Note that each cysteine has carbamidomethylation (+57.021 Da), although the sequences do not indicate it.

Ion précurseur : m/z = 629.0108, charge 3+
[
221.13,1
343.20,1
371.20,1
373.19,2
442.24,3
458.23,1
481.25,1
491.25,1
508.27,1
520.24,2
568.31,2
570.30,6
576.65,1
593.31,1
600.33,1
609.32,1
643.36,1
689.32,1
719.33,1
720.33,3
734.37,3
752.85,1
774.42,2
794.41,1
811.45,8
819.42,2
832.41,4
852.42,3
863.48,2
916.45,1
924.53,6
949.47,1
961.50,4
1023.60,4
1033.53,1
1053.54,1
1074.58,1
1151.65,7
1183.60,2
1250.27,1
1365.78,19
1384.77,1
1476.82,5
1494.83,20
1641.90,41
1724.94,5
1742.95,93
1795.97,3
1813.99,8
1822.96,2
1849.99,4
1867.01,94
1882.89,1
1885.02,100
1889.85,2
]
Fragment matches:
| m/z | ion |
|---|---|
| 371.20 | y3+ |
| 442.24 | y4+ |
| 570.30 | y5+ |
| 811.45 | y7+ |
| 924.53 | y8+ |
| 1023.60 | y9+ |
| 1151.65 | y10+ |
| 1365.78 | y11+ |
| 1494.83 | y12+ |
| 1641.90 | y13+ |
| 1742.95 | y14+ |
| 1813.99 | y15+ |
| 520.24 | b5+ |
| 734.37 | b6+ |
| 961.50 | b8+ |
| 481.25 | b8++ |
| 1074.58 | b9+ |
| 794.41 | y7-NH3+ |
| 1476.82 | y12-H2O+ |
| 1724.94 | y14-H2O+ |
| 1795.97 | y15-H2O+ |
| 373.19 | b4-H2O+ |
| 593.31 | b10-NH3++ |
| 1885.02 | precursor+ |
| 343.20 | K[+86.0368]Q internal |
Putative peptide: AATFEK[+86.0368]QVLQLQASHK [0.90]
PTMs: hydroxyisobutyrylation on K6
Calculated monoisotopic mass: 1884.0105 Da
Cleavages seen: 12 of 15
Measured neutral mass: 1884.011 Da
Order not shown by the fragments: Q10-L11, S14-K16

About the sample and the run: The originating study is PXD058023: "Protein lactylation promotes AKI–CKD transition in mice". Sample: Mus musculus. Experimental condition: material: kidney. Proteolytic enzyme: trypsin. The peptides were measured on timsTOF Pro. Multiply charged fragments may be listed at their singly charged m/z, since the data were charge-deconvoluted.